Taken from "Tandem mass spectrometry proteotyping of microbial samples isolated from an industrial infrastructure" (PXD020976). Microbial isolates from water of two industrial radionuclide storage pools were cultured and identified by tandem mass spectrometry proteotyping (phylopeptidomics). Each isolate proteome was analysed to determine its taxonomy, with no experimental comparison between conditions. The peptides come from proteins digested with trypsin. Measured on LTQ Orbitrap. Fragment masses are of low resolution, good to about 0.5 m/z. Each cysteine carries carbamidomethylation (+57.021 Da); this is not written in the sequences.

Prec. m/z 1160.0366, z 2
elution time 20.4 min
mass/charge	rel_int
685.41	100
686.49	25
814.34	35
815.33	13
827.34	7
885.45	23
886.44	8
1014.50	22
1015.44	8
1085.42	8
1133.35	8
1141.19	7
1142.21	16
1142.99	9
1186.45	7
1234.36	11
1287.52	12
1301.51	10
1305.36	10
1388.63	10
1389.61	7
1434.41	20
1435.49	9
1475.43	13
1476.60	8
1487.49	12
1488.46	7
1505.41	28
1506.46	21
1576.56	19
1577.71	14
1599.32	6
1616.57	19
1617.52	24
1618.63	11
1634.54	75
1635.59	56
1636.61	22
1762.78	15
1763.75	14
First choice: DNLTLWTSSDTAEAEPSADAPK
Estimated probability: 99%
Other contenders: none
Intensity explained: 91%
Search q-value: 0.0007
Order taken from the database: D1-L5, P16-K22
Assigned peaks:
685.41 → y7
814.34 → y8
885.45 → y9
1014.50 → y10
1085.42 → y11
1186.45 → y12
1301.51 → y13
1388.63 → y14
1475.43 → y15
1576.56 → y16
1762.78 → y17
1133.35 → b10
1234.36 → b11
1305.36 → b12
1434.41 → b13
1505.41 → b14
1634.54 → b15
827.34 → b7-NH3
1287.52 → b12-H2O
1487.49 → b14-H2O
1616.57 → b15-H2O
1617.52 → b15-NH3
686.49 → y7 isotope
815.33 → y8 isotope
886.44 → y9 isotope
1015.44 → y10 isotope
1389.61 → y14 isotope
1435.49 → b13 isotope
1476.60 → y15 isotope
1506.46 → b14 isotope
1577.71 → y16 isotope
1618.63 → b15-NH3 isotope
1635.59 → b15 isotope
1763.75 → y17 isotope